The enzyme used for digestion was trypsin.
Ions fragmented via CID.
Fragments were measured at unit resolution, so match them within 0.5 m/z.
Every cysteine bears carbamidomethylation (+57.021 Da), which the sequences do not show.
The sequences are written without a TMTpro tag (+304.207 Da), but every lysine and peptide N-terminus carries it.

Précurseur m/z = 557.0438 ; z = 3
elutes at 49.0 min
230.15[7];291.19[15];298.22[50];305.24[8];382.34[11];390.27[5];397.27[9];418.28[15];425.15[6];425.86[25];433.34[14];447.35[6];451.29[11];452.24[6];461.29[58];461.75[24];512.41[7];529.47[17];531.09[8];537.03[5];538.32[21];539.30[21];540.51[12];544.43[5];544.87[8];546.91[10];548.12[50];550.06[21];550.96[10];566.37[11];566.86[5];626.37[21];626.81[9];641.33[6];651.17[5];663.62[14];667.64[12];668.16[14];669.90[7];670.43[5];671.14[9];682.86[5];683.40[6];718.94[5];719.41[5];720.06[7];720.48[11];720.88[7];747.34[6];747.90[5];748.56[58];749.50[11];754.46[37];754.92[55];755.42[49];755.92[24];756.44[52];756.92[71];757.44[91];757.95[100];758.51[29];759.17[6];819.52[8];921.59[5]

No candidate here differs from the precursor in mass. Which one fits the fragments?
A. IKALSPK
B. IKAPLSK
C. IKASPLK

It is B, IKAPLSK. Totals of matched b and y ions: 9 for A, 11 for B and 8 for C.

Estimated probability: 99%
Matched peaks: 390.27 = a1+, 418.28 = b1+, 425.86 = b2++, 433.34 = y1-H2O+, 451.29 = y1+, 461.29 = b3++, 538.32 = y2+, 566.37 = b5++, 626.37 = y6++, 748.56 = y4+, 749.50 = y4+ isotope, 819.52 = y5+, 921.59 = b3+